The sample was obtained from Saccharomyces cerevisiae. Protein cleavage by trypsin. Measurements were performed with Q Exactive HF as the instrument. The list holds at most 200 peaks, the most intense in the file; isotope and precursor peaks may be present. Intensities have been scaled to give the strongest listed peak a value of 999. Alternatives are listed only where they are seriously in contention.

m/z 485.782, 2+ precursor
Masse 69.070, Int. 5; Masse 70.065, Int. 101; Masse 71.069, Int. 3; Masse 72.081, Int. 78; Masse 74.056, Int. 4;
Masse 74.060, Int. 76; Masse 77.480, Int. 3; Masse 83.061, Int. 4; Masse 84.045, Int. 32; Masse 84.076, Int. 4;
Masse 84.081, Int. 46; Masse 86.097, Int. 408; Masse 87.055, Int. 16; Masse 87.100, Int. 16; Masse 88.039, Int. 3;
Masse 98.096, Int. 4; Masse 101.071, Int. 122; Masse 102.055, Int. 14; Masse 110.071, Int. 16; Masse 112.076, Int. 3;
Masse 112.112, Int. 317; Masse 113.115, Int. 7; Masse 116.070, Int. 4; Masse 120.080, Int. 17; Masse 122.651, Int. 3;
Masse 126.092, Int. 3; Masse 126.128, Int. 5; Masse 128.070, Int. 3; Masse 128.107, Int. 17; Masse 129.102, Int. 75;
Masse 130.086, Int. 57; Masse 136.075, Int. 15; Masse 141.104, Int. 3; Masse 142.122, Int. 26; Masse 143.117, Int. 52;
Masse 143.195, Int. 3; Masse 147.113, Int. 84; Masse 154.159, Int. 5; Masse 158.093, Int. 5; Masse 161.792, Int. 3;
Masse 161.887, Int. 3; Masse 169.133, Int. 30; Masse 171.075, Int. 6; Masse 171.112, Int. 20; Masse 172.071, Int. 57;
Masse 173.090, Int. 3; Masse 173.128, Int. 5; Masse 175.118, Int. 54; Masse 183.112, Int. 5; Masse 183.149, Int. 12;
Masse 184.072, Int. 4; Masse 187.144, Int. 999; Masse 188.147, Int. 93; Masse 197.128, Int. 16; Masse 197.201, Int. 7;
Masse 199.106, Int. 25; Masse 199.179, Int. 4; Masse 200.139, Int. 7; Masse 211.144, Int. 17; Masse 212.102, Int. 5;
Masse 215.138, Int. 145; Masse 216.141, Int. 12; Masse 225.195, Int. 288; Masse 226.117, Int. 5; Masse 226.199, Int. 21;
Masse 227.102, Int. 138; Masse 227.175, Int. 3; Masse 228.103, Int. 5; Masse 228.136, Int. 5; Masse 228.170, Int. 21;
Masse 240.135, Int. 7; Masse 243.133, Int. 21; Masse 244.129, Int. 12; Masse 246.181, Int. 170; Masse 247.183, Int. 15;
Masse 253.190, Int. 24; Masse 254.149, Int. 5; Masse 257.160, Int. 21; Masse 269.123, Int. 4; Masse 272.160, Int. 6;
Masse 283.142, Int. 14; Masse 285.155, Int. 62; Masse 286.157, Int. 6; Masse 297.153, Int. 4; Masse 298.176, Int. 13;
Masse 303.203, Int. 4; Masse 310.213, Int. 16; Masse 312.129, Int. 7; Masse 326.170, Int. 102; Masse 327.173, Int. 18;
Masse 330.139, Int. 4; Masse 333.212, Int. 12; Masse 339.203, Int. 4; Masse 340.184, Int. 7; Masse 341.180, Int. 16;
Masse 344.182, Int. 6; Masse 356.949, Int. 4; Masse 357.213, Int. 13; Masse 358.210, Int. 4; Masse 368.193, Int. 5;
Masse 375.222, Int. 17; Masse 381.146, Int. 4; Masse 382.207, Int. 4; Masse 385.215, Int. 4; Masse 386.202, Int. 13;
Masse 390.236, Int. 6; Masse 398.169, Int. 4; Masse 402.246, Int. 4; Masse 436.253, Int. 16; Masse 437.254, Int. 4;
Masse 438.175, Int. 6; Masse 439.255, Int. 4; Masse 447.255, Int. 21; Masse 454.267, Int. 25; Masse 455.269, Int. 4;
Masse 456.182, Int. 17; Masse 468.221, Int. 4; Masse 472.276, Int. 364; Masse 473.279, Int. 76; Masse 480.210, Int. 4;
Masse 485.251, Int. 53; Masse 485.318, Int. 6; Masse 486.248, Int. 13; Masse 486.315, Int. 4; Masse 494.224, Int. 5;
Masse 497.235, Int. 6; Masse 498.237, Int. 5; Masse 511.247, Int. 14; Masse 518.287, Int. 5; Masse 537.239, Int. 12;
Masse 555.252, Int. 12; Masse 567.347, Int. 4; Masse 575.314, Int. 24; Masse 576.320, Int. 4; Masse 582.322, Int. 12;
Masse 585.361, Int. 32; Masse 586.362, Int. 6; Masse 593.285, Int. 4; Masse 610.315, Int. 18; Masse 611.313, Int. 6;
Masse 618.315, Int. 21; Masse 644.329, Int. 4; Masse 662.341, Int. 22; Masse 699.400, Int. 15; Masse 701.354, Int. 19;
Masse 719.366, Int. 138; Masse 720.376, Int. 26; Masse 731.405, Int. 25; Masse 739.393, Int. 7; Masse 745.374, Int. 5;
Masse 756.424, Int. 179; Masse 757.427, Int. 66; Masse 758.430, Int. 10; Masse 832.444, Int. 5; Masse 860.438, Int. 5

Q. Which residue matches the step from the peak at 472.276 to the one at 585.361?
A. Between the peaks lies a gap of 113.085, matching leucine or isoleucine (L/I), for which the residue mass is 113.084.

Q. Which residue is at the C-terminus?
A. It is lysine (K).

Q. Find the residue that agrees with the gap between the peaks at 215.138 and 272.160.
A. Gap: 57.022 | Match: glycine (G) | Residue mass: 57.021

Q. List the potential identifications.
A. TLGNIPEVK
Confidence in the match: firm

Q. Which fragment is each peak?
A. 147.113 (y1); 246.181 (y2); 375.222 (y3); 472.276 (y4); 585.361 (y5); 699.400 (y6); 756.424 (y7); 215.138 (b2); 272.160 (b3); 386.202 (b4); 129.102 (y1-H2O); 130.086 (y1-NH3); 228.170 (y2-H2O); 357.213 (y3-H2O); 454.267 (y4-H2O); 567.347 (y5-H2O); 739.393 (y7-NH3); 197.128 (b2-H2O); 254.149 (b3-H2O); 368.193 (b4-H2O); 74.060 (a1); 187.144 (a2); 358.210 (a4); 143.117 (internal LG-CO); 171.112 (internal LG); 172.071 (internal GN); 183.149 (internal IP-CO); 199.106 (internal PE-CO); 200.139 (internal NI-CO); 211.144 (internal IP); 227.102 (internal PE); 228.136 (internal NI); 285.155 (internal LGN); 326.170 (internal PEV); 340.184 (internal IPE); 382.207 (internal GNIP); 439.255 (internal IPEV); 70.065 (P immonium); 72.081 (V immonium); 84.045 (E-H2O immonium); 84.081 (K-NH3 immonium); 86.097 (L/I immonium); 87.055 (N immonium); 102.055 (E immonium); 71.069 (P immonium 13C); 87.100 (L/I immonium 13C); 188.147 (a2 13C); 216.141 (b2 13C); 228.103 (internal PE 13C); 247.183 (y2 13C); 286.157 (internal LGN 13C); 327.173 (internal PEV 13C); 455.269 (y4-H2O 13C); 473.279 (y4 13C); 586.362 (y5 13C); 757.427 (y7 13C); 758.430 (y7 13C2)

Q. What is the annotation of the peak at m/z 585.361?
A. The annotation at m/z 585.361 is y5, which stands for the last 5 residues (IPEVK), charge 1+.

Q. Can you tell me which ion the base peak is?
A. For m/z 187.144, the assignment is a2: the first 2 residues (TL), charge 1+, minus CO.

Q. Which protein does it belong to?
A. Ubiquitin carboxyl-terminal hydrolase 9 (UBP9, P39967), residues 719 to 727.